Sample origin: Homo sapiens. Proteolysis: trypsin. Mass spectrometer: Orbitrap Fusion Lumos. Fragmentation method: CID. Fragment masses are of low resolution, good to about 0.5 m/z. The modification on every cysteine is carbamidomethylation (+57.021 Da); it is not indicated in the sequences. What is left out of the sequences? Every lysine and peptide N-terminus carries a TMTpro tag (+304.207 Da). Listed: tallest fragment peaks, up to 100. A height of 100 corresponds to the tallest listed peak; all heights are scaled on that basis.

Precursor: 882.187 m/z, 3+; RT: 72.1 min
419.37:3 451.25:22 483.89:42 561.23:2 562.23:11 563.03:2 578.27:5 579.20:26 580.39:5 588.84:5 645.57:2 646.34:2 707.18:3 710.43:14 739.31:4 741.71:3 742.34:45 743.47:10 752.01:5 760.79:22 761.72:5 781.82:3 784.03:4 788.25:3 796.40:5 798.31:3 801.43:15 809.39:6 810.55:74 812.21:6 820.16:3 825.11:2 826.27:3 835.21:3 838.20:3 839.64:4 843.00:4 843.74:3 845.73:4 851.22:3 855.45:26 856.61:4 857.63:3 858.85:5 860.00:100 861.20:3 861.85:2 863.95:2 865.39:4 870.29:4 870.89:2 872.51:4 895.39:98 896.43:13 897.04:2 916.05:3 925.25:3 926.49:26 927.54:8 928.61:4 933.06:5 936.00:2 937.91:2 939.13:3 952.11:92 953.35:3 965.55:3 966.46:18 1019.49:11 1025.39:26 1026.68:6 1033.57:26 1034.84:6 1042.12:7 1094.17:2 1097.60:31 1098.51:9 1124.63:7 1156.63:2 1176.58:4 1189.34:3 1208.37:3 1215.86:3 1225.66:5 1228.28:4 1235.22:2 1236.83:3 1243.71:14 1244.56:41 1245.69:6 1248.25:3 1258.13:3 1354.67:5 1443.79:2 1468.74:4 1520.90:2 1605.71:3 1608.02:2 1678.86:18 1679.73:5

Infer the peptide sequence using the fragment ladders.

Precursor m/z 882.187 at 3+ works out to 2643.539 Da neutral mass.

y-ion ladder, read starting at the C-terminus, from H2O plus a proton (19.018):
y1 451.25: +432.23 = K(+304.21)
y2 579.20: +127.95 = Q
y3 742.34: +163.14 = Y
y4 855.45: +113.11 = L/I
y5 926.49: +71.04 = A
y6 1025.39: +98.90 = V
y7 1124.63: +99.24 = V
y8 1225.66: +101.03 = T
y9 1354.67: +129.01 = E
y10 1468.74: +114.07 = N
y12 1678.86: +210.12 = a mass that would fit L/I + P
Delta (MH+ - last y): 965.69 = a stretch that the mass alone does not identify

Series: b; read from: N-terminus; start: a proton (1.007):
b? 966.46: +965.45 = a stretch that the mass alone does not identify
b? 1176.58: +210.12 = a mass that would fit L/I + P
b? 1520.90: +344.32 = a stretch that the mass alone does not identify

Partial sequence: <965.45><210.12>NETVVALYQK. Leu and Ile weigh the same, so both are written L.

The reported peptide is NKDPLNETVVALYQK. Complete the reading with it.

965.45 Da is (tmtpro)-NK(tmtpro)D, whose residues add up to 965.579.
210.12 Da is PL, whose residues add up to 210.137.
The whole peptide comes to 2643.542 Da, against 2643.539 measured.

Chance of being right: 99%
Matched peaks: 451.25 = y1 | 483.89 = b3(2+) | 561.23 = y2-H2O | 562.23 = y2-NH3 | 579.20 = y2 | 580.39 = y2+i | 710.43 = b7(2+) | 742.34 = y3 | 743.47 = y3+i | 760.79 = b8(2+) | 801.43 = b9-H2O(2+) | 810.55 = b9(2+) | 855.45 = y4 | 856.61 = y4+i | 860.00 = b10(2+) | 895.39 = b11(2+) | 926.49 = y5 | 927.54 = y5+i | 952.11 = b12(2+) | 966.46 = b3 | 1025.39 = y6 | 1033.57 = b13(2+) | 1097.60 = b14(2+) | 1124.63 = y7 | 1176.58 = b5 | 1225.66 = y8 | 1354.67 = y9 | 1468.74 = y10 | 1520.90 = b8 | 1678.86 = y12 | 1679.73 = y12+i